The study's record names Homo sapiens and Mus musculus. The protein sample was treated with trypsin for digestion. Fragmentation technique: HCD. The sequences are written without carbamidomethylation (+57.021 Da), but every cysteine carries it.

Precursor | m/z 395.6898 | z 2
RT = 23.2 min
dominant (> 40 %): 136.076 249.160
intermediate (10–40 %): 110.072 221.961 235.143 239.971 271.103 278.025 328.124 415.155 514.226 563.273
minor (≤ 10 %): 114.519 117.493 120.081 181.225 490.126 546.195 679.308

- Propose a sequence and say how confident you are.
  LYVSGHD
ID confidence: 0.98
Close rivals: none

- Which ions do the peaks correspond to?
  y2+ 271.103
y3+ 328.124
y4+ 415.155
y5+ 514.226
a2+ 249.160
immonium H 110.072
immonium Y 136.076

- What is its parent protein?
  Envelope glycoprotein (env, Q60589, Mus musculus), residues 242 to 248; the same sequence is also encoded elsewhere (other genes: 5).

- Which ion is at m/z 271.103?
  That's y2+ at m/z 271.103, in other words the last 2 residues (HD), charge 1+.

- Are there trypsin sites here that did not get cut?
  None were missed.

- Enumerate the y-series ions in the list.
  y2, y3, y4 and y5.